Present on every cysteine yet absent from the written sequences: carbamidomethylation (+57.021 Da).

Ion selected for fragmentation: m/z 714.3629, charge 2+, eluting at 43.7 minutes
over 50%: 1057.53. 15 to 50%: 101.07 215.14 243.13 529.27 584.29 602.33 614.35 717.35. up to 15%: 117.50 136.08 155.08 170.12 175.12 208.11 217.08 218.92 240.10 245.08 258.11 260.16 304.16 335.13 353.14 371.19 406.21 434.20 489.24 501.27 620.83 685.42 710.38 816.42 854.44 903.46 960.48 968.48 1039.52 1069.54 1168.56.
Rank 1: LEQPGSVDLNAER
How sure: confident, 99%
Next best: none found
Chemical formula: C59H98N18O23
Mass error: +4.2 ppm
Matched intensity: 74%
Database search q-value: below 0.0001
Precursor neutral mass: 1426.711 Da
Residues the ladder does not order: L1-E2, N10-A11
What each peak is: imm. Q at 101.07, int. PG at 155.08, y1 at 175.12, a2 at 215.14, int. EQ-H2O at 240.10, b2 at 243.13, int. EQ at 258.11, y2 at 304.16, b3 at 371.19, y4 at 489.24, y10²⁺ at 529.27, y11-H2O²⁺ at 584.29, y5 at 602.33, y6 at 717.35, y7 at 816.42, y8 at 903.46, y9 at 960.48, y10-H2O at 1039.52, y10 at 1057.53, y11-NH3 at 1168.56

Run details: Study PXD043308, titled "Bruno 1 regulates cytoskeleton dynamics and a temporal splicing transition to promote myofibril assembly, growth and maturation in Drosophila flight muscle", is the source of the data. The analysed material came from Drosophila melanogaster. Proteolysis was carried out with trypsin. Acquisition details: instrument Q Exactive HF, fragmentation HCD.